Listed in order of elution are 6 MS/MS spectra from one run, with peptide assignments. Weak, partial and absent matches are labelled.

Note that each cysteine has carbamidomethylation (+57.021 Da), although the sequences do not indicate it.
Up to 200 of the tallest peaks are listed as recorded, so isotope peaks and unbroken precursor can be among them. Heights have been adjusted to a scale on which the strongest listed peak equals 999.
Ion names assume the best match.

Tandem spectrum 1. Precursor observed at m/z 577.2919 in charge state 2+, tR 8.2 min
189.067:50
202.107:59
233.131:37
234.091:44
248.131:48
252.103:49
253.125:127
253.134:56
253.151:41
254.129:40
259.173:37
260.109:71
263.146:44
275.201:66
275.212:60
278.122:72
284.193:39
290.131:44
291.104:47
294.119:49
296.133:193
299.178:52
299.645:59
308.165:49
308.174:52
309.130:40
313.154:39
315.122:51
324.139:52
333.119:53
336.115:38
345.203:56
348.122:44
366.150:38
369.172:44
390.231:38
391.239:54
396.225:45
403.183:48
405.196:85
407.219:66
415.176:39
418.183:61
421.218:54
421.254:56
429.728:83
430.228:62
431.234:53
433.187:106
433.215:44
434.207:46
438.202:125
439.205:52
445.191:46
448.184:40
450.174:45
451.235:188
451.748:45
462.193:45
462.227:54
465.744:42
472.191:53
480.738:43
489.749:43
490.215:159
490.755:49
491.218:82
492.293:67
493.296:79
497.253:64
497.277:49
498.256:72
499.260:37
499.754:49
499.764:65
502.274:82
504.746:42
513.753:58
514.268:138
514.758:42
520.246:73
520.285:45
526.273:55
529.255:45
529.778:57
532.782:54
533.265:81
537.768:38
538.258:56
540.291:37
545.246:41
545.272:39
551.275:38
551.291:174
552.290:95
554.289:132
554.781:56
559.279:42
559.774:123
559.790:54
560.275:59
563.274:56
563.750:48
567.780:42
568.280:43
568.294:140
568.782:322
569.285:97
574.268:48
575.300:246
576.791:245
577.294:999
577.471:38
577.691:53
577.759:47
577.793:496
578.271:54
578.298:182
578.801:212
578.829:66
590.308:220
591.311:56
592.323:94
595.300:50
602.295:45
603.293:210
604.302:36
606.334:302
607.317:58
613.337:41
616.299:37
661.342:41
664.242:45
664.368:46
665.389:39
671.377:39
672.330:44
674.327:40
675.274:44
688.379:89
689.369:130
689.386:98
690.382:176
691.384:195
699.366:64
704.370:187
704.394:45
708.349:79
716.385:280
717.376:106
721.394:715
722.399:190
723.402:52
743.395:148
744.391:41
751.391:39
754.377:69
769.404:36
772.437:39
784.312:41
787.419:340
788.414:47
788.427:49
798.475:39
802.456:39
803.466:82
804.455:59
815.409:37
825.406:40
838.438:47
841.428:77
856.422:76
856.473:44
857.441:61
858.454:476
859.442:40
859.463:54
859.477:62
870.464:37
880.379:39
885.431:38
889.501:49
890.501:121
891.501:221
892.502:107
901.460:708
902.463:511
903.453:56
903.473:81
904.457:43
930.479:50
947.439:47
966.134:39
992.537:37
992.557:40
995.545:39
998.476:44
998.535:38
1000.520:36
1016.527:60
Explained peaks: none made
Proposed sequence: unknown

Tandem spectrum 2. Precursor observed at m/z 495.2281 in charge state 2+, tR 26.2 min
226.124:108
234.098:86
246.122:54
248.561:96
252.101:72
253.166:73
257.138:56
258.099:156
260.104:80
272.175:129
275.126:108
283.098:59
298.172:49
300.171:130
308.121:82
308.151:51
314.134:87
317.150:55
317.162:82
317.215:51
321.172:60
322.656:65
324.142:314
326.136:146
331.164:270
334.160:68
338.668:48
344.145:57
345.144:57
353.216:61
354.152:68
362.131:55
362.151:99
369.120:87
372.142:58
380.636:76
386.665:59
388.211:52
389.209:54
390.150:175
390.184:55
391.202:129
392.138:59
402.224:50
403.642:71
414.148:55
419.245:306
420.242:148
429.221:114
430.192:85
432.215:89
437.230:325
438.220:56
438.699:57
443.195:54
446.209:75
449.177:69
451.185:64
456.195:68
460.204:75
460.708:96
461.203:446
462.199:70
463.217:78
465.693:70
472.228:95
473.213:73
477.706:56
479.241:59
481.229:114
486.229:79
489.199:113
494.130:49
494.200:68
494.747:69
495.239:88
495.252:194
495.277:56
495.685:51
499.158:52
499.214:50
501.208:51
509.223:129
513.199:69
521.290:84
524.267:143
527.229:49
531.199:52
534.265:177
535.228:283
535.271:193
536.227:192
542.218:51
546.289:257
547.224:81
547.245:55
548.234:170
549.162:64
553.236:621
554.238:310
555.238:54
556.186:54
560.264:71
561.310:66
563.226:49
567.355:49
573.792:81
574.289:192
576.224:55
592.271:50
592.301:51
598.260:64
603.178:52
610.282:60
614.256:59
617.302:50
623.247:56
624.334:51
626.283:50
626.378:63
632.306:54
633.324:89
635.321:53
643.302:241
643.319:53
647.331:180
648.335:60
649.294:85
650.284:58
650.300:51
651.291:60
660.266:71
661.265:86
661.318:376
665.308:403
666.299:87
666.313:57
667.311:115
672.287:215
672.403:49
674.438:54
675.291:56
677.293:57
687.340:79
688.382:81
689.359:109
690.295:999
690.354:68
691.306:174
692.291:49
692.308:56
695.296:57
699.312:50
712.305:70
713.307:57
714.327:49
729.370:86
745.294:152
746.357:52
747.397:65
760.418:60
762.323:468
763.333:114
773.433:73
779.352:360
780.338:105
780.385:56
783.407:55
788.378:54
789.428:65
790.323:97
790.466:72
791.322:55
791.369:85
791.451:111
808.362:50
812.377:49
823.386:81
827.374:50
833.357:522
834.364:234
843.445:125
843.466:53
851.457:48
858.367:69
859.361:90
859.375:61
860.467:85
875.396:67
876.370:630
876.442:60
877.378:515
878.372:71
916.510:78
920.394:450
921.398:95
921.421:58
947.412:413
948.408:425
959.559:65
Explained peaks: none made
Proposed sequence: unidentified

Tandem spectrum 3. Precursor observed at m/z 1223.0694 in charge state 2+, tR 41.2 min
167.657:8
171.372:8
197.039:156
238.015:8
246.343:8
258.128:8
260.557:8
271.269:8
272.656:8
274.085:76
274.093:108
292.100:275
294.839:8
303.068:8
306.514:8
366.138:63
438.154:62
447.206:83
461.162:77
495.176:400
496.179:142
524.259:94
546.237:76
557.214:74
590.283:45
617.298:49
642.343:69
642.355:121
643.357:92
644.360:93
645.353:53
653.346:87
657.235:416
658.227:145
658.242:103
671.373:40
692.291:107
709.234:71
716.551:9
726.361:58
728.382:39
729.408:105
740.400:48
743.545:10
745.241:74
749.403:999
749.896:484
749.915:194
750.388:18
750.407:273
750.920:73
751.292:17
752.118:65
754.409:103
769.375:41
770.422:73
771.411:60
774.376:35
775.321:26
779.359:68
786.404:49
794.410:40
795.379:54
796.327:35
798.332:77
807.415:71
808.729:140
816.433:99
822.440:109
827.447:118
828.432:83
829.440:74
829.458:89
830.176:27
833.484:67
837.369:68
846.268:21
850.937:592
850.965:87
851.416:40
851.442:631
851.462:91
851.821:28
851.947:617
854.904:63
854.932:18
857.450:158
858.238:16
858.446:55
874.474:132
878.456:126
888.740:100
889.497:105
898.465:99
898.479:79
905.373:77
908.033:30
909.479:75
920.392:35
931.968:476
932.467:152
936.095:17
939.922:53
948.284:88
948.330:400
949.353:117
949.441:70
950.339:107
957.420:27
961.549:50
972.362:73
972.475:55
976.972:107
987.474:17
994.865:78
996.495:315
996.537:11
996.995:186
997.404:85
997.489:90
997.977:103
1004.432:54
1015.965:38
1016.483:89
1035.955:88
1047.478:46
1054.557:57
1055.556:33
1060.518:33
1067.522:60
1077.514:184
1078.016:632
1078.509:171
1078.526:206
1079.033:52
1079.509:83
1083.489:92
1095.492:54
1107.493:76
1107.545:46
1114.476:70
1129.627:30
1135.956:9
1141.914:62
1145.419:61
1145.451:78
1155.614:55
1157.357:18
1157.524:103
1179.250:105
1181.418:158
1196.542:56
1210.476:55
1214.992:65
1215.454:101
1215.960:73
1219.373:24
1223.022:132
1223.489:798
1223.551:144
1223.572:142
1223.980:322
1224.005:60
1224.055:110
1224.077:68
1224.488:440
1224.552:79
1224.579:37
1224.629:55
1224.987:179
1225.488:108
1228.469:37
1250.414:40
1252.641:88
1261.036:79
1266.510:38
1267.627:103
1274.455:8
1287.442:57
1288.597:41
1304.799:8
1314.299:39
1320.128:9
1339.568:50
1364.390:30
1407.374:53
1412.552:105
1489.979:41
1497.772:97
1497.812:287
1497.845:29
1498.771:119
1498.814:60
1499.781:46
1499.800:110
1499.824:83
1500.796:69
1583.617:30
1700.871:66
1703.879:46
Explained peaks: none made
Proposed sequence: unknown

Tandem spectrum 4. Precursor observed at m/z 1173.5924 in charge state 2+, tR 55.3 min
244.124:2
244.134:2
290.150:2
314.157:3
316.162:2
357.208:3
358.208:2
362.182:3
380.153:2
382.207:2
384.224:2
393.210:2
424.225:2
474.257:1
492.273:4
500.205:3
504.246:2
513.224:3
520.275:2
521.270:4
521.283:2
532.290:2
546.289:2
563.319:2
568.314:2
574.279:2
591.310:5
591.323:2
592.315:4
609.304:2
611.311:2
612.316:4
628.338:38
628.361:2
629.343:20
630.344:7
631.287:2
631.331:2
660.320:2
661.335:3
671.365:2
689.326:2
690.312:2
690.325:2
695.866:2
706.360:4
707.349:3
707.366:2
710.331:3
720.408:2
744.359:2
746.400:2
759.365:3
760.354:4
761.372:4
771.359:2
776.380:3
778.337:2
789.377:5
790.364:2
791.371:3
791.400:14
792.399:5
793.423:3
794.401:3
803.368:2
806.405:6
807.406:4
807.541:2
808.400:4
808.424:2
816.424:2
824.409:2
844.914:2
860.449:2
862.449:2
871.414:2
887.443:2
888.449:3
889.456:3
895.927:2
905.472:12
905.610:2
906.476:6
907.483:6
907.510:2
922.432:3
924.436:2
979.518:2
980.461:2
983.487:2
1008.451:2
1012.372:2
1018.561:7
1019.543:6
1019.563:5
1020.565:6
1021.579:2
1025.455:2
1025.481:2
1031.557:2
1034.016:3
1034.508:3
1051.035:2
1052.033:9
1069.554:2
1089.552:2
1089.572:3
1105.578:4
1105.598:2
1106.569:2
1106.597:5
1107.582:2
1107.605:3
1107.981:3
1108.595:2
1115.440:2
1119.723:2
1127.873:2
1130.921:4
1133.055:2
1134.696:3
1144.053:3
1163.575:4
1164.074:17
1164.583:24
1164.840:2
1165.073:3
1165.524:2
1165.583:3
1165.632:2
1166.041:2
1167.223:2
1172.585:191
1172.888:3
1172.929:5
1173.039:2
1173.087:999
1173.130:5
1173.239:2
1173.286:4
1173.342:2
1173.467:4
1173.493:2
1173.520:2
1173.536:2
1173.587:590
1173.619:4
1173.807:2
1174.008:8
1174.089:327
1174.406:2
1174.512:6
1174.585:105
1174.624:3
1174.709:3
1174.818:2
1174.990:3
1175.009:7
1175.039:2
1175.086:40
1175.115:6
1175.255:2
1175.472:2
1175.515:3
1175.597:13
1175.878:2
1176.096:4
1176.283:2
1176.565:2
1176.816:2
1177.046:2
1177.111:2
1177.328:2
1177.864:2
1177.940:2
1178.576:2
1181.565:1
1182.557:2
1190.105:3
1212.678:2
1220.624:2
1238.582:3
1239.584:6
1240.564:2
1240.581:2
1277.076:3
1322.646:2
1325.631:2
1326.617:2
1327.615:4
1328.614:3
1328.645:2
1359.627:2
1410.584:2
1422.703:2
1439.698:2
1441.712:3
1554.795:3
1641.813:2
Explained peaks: none made
Proposed sequence: no reliable match

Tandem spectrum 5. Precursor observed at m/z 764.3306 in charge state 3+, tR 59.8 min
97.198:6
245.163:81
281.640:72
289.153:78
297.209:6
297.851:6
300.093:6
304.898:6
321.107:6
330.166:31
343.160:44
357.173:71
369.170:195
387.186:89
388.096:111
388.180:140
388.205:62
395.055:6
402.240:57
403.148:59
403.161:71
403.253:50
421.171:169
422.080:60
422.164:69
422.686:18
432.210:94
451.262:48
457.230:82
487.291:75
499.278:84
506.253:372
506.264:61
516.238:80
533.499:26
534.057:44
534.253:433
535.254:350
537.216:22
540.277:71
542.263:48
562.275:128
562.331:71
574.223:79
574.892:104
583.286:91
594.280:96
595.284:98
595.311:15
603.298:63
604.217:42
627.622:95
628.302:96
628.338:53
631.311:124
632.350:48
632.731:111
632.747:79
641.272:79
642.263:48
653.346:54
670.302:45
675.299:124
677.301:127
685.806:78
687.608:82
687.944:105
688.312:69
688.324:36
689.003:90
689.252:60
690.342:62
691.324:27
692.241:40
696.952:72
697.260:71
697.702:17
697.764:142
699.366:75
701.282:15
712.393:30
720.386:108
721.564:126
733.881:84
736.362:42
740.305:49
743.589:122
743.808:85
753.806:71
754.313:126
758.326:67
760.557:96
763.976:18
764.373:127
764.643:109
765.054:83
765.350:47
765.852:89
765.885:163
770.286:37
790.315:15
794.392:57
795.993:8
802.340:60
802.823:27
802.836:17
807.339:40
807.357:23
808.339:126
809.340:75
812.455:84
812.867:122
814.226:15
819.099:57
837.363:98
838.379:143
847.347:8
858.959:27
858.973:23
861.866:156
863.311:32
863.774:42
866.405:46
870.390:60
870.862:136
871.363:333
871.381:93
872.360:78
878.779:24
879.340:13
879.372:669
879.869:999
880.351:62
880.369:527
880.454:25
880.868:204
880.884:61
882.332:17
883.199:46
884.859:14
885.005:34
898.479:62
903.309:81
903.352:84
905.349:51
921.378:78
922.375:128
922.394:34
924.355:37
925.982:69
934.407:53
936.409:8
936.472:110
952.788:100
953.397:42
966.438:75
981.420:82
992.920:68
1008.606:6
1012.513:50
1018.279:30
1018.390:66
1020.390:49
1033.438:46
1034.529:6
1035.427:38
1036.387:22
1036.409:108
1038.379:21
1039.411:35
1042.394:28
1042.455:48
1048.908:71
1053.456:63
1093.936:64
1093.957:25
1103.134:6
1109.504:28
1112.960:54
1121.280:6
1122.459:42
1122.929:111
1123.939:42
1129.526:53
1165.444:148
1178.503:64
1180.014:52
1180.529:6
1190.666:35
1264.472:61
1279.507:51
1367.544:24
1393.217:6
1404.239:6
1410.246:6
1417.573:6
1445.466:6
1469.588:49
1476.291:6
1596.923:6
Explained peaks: none made
Proposed sequence: not identified

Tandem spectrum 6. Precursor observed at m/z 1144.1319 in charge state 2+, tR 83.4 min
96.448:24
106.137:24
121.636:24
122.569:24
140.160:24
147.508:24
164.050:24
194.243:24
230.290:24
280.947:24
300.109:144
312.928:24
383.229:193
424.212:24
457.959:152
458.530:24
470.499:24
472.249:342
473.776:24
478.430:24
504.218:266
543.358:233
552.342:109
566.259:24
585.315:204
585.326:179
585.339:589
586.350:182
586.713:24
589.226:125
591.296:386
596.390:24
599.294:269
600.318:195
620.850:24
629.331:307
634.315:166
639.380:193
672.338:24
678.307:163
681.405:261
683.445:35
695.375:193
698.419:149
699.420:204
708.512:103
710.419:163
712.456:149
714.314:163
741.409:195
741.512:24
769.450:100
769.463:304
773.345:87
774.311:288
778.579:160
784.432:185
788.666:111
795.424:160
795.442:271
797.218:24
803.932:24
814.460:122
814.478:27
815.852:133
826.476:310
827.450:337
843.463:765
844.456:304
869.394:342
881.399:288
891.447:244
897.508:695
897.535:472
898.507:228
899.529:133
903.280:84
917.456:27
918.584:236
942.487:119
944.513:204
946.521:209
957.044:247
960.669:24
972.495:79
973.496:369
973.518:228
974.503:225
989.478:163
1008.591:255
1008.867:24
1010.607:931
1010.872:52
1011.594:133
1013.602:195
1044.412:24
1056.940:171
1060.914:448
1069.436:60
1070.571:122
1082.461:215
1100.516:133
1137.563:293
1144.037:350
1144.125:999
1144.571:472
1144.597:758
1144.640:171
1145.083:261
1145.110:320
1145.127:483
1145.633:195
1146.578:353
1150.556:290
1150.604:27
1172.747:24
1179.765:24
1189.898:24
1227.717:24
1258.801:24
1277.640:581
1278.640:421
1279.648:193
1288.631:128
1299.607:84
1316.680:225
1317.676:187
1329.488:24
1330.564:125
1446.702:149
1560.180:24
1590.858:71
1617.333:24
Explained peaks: none made
Proposed sequence: no reliable match

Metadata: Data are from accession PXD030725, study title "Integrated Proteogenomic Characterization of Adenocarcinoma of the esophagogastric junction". The specimen is from Homo sapiens. The sample: material: esophagogastric junction tissue. Proteolysis: trypsin. These spectra were measured on autoflex.